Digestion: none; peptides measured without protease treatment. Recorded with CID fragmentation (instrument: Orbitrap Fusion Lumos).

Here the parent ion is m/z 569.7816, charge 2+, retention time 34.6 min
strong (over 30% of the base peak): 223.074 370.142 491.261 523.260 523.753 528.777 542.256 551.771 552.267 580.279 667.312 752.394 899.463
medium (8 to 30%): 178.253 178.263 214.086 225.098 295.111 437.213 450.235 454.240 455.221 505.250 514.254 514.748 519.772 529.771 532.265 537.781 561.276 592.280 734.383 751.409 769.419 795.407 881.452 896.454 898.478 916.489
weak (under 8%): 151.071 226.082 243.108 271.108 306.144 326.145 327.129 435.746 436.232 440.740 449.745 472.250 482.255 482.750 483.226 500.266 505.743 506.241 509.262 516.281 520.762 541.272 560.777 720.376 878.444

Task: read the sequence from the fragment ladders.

From precursor m/z 569.7816 and charge 2+, the neutral mass comes to 1137.549 Da.

y series, C-terminal residue first, counted from water plus a proton (19.018):
y2 223.074: +204.056 = a mass that would fit C + T, or G + M(+15.99)
y3 370.142: +147.068 = F
y4 483.226: +113.084 = L/I
y5 580.279: +97.053 = P
y6 667.312: +87.033 = S
y7 795.407: +128.095 = K
y8 896.454: +101.047 = T
Last y ion to MH+: 242.10 = a mass that would fit N + Q

b series, N-terminal end first, starting from the mass of a proton (1.007):
b2 243.108: +242.101 = a mass that would fit N + Q
b4 472.250: +229.142 = a mass that would fit K + T
b(n) 769.419: +297.169 = a stretch of undetermined residues
b(n) 916.489: +147.070 = F
From the last b ion to the whole peptide (MH+ - H2O): 204.06 = a mass that would fit C + T, or G + M(+15.99)

These steps get as far as [242.101 Da]TKSPLF[204.056 Da], leaving the gaps open. I and L are not distinguished.

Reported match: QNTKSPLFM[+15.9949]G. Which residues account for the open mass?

- QN: calculated 242.102, observed 242.101
- M[+15.9949]G: calculated 204.057, observed 204.056
Whole peptide: calculated 1137.549 Da, measured 1137.549.

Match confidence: secure
Interpreted peaks:
  223.07 y2+
  225.10 b2-H2O+
  226.08 b2-NH3+
  243.11 b2+
  295.11 FM[+15.9949] internal
  306.14 y3-CH4SO+
  326.15 b3-H2O+
  327.13 b3-NH3+
  370.14 y3+
  449.75 b8-H2O++
  450.24 b8-NH3++
  454.24 b4-H2O+
  455.22 b4-NH3+
  472.25 b4+
  483.23 y4+
  505.25 PLFM[+15.9949] internal
  516.28 y5-CH4SO+
  523.26 b9-H2O++
  523.75 b9-NH3++
  532.27 b9++
  537.78 prec-CH4SO++
  541.27 b5-H2O+
  542.26 b5-NH3+
  560.78 prec-H2O++
  580.28 y5+
  667.31 y6+
  751.41 b7-H2O+
  752.39 b7-NH3+
  769.42 b7+
  795.41 y7+
  878.44 y8-H2O+
  896.45 y8+
  898.48 b8-H2O+
  899.46 b8-NH3+
  916.49 b8+